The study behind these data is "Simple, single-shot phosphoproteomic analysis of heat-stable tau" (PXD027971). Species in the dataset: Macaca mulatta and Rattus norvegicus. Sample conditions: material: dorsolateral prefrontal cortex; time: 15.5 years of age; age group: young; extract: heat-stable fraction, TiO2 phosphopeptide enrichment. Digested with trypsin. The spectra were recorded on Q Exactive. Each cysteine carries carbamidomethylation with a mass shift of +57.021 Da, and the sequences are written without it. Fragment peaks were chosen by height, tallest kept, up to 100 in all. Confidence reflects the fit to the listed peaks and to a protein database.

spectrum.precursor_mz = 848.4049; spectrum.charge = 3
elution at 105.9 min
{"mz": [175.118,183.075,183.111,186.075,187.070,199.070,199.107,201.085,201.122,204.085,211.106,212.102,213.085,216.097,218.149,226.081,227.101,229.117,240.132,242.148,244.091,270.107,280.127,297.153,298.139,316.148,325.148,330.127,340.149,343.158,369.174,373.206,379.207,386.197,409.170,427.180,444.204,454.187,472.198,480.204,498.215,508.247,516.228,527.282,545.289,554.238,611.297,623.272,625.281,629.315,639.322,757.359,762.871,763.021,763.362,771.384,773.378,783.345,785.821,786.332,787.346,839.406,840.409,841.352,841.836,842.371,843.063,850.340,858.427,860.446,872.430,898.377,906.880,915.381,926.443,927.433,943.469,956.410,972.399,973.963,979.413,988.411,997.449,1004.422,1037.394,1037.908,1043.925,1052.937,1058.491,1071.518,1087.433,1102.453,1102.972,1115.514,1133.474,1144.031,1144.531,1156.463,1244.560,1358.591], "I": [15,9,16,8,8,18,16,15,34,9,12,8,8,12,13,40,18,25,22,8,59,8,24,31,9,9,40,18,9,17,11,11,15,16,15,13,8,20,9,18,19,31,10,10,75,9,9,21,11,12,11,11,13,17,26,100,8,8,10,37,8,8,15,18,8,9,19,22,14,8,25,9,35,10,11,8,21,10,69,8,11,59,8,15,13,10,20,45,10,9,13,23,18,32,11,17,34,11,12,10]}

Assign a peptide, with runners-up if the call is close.
EVESALQTVDLNEGDATPEPTEAK (very strong)

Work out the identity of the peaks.
771.384 [y7+], 545.289 [y5+], 244.091 [internal GDA], 201.122 [a2+], 1115.514 [y11+], 229.117 [b2+], 872.430 [y8+], 943.469 [y9+], 498.215 [b5-H2O+], 343.158 [internal DLN], 386.197 [y7++], 840.409 [b8-H2O+], 858.427 [b8+], 427.180 [b4-H2O+], 218.149 [y2+], 211.106 [b2-H2O+], 629.315 [b6+], 1244.560 [y12+], 926.443 [y9-NH3+], 625.281 [internal PEPTEA], 757.359 [b7+], 1058.491 [y10+], 527.282 [y5-H2O+], 516.228 [b5+], 1358.591 [y13+], 611.297 [b6-H2O+], 554.238 [internal PEPTE], 340.149 [b3-H2O+], 316.148 [internal VES], 472.198 [internal DLNE], 298.139 [internal VES-H2O], 444.204 [internal QTVD]

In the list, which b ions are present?
b2, b5, b6, b7 and b8.

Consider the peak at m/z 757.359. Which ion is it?
mz=757.359; ion=b7+; description=the first 7 residues (EVESALQ), charge 1+